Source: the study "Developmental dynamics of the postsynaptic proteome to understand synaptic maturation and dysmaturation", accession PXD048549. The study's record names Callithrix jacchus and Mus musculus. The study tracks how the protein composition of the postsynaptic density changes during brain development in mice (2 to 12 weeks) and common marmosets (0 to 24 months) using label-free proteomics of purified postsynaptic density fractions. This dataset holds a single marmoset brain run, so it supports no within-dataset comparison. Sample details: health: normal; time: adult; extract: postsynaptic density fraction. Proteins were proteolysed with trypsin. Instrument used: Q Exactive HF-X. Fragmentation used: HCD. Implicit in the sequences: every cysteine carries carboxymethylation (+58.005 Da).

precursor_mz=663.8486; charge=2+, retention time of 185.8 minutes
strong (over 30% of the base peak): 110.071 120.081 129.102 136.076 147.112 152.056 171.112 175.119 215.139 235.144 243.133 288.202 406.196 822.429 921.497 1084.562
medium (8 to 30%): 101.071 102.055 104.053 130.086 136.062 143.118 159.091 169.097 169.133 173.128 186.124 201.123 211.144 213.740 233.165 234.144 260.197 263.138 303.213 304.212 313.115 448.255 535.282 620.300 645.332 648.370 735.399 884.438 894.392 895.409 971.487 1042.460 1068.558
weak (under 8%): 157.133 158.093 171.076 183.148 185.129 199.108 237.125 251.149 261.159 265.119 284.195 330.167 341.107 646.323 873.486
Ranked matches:
1. IEYVSSLSSSVR (prob. 99%)
Theoretical neutral mass: 1325.6827 Da | Precursor error: -0.0 ppm | Backbone bonds with an ion: 8 of 11 | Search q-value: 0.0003 | Organism: Callithrix jacchus | Precursor neutral mass: 1325.683 Da | Stretches of unproven order: I1-E2, S9-V11
Ion assignments:
- 243.133: b2
- 822.429: y8
- 136.076: imm. Y
- 215.139: a2
- 1084.562: y10
- 175.119: y1
- 921.497: y9
- 235.144: internal YV-CO
- 406.196: b3
- 263.138: internal YV
- 173.128: internal SL-CO
- 735.399: y7
- 535.282: y5
- 201.123: internal SL
- 102.055: imm. E
- 648.370: y6
- 448.255: y4
- 158.093: y1-NH3